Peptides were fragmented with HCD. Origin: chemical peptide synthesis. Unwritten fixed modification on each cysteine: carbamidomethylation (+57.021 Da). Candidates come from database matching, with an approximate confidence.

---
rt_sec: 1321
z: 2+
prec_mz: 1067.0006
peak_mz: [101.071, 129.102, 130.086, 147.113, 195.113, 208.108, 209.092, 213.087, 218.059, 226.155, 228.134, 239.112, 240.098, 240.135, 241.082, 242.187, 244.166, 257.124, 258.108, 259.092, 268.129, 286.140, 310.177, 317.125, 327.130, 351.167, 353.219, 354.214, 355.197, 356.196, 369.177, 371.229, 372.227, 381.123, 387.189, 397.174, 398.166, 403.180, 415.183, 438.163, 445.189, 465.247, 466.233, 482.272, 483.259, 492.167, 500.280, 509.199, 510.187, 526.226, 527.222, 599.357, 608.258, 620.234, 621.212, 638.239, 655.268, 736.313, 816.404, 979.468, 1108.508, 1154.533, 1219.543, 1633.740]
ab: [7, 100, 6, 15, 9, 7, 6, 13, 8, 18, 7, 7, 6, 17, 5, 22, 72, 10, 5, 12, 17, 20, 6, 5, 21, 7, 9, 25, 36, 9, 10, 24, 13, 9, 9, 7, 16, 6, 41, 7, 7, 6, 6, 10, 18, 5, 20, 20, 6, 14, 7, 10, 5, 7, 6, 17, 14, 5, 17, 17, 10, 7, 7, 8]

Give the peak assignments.
147.113 is y1, 244.166 is y2, 372.227 is y3, 599.357 is y5, 816.404 is y7, 979.468 is y8, 1108.508 is y9, 242.187 is b2, 371.229 is b3, 1154.533 is b10, 129.102 is y1-H2O, 130.086 is y1-NH3, 226.155 is y2-H2O, 354.214 is y3-H2O, 355.197 is y3-NH3, 482.272 is y4-H2O, 483.259 is y4-NH3, 1219.543 is y10-NH3, 353.219 is b3-H2O, 327.130 is PDN internal, 356.196 is VQQ internal, 369.177 is KEE-H2O internal, 381.123 is YGC internal, 387.189 is KEE internal, 398.166 is PDNA internal, 445.189 is GCVQ internal, 526.226 is PDNAQ internal, 655.268 is PDNAQE internal, 101.071 is immonium Q

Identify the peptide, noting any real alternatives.
IKEEPDNAQEYGCVQQPK (secure)